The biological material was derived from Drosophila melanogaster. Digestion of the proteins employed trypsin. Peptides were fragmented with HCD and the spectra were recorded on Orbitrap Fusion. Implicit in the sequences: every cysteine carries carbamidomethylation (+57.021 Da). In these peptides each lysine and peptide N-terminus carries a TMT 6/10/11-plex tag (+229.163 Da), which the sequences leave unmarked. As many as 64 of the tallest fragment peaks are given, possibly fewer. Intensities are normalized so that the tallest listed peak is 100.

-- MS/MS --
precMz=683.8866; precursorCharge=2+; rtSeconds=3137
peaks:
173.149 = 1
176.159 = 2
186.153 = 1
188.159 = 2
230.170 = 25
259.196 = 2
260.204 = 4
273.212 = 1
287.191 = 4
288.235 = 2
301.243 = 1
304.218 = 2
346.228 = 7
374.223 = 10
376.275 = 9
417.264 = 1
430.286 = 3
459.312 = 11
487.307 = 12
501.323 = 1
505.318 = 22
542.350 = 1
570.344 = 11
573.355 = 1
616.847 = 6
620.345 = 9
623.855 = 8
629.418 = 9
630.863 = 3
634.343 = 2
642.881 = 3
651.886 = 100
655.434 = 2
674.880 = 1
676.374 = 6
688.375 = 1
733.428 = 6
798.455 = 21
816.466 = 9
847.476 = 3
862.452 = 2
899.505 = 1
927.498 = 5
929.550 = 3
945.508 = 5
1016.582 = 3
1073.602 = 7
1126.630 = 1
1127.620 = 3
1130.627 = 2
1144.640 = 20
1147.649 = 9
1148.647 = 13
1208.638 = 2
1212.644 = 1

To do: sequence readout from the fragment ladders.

The precursor ion (m/z 683.8866, charge 2+) has a neutral mass of 1365.759 Da.

Take water plus a proton (19.018) as the start and read the y series from the C-terminus:
y1 376.275: +357.257 = K(+229.16)
y2 505.318: +129.043 = E
y3 620.345: +115.027 = D
y4 733.428: +113.083 = L/I
End of the y ladder to MH+: 633.34 = an unread stretch

b series read N-terminus first; origin at a proton (1.007):
b1 287.191: +286.184 = G with the terminal +229.16
b2 374.223: +87.032 = S
b3 487.307: +113.084 = L/I
b4 634.343: +147.036 = M(+15.99)
b6 862.452: +228.109 = perhaps D + L/I, or E + V, or M + P (order unknown)
Last b -> MH+ - H2O (whole peptide): 486.30 = perhaps E + K(+229.16) (order unknown)

The peptide that matches is GSLM(ox)IDEK, with a calculated mass of 1365.758 Da. Caveat: nothing in these steps tells L from I.

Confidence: 99%
Peaks accounted for: 651.886: parent-CH4SO^2; 230.170: tag ion; 505.318: y2; 798.455: b6-CH4SO; 487.307: b3; 570.344: b4-CH4SO; 459.312: a3; 374.223: b2; 376.275: y1; 816.466: y5-CH4SO; 620.345: y3; 346.228: a2; 733.428: y4; 927.498: b7-CH4SO; 287.191: b1; 929.550: y6-CH4SO; 1016.582: y7-CH4SO; 634.343: b4; 259.196: a1; 862.452: b6; 674.880: parent-H2O^2